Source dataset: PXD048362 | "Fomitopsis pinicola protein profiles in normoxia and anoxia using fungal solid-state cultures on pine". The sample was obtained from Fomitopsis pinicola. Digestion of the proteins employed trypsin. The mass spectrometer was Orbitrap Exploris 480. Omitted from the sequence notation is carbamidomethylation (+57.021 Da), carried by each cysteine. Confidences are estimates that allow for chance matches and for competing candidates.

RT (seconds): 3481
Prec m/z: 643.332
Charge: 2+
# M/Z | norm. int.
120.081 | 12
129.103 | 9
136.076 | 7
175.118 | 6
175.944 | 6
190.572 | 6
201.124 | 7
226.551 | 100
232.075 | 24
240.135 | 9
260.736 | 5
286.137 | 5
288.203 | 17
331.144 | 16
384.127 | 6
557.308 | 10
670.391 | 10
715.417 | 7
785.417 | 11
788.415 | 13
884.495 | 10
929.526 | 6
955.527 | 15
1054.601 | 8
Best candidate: ACVAVDLPGDIR, probability 99%
PTMs: only the fixed ones
Chemical formula: C54H92N16O18S
Theoretical neutral mass: 1284.6496 Da
Cleavages seen: 8 of 11
From protein: Diphthine--ammonia ligase (FOMPIDRAFT_49117, S8EHP2)
Location: 322-333
Precursor neutral mass: 1284.649 Da
Order not fixed by the main ion series: A1-C2, P8-D10
Peak identities:
- 175.118: y(1)
- 288.203: y(2)
- 557.308: y(5)
- 670.391: y(6)
- 785.417: y(7)
- 884.495: y(8)
- 955.527: y(9)
- 1054.601: y(10)
- 232.075: b(2)
- 331.144: b(3)